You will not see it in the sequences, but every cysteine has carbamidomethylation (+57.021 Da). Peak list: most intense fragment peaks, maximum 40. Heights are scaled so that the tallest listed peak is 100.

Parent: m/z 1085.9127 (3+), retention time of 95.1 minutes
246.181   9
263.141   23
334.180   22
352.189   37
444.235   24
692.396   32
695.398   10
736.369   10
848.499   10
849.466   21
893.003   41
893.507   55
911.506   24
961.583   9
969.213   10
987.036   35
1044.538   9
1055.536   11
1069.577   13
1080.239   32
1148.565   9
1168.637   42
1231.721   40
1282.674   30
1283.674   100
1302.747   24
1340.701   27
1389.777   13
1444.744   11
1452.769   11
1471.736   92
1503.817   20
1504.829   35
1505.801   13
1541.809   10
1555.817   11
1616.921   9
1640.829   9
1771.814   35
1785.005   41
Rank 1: TWRPALSVTGVDGMPALNSAGNVLRPFTTVK
Confidence: almost certain
Modifications: none | Molecular formula: C145H235N41O42S | Explained intensity: 78% | Bond coverage: 16 of 30 | Protein match: Peptidase, M20 (Glutamate carboxypeptidase) family (MXAN_0543, Q1DEW1) | Position in protein: 363-393 | Species: Myxococcus xanthus | Order not fixed by the main ion series: T1-R3, P4-V8, T9-G10, P15-A16, G21-V23, P26-T29, V30-K31
Assignments: 1283.674 b12, 1471.736 b14, 893.507 b8-H2O, 1168.637 b11, 1785.005 y17, 893.003 y17 2+, 1231.721 y11, 987.036 y19 2+, 1504.829 y14 M+1, 692.396 y6, 1080.239 parent-NH3 3+, 1282.674 b25 2+, 1340.701 b13, 444.235 b3, 911.506 b8, 1302.747 y12, 1503.817 y14, 1069.577 b10, 1389.777 y13, 1505.801 b29 2+, 695.398 y13 2+, 736.369 b14 2+, 848.499 y7, 1044.538 y20 2+, 246.181 y2, 961.583 y8, 1616.921 y15

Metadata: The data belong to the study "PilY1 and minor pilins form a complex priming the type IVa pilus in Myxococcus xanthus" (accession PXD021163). The sample originates from Myxococcus xanthus DK 1622. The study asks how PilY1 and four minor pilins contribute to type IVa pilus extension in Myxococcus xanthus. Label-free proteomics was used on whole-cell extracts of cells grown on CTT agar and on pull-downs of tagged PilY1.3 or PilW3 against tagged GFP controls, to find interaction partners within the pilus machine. Digestion was done with trypsin. Measurements were performed with Q Exactive as the instrument.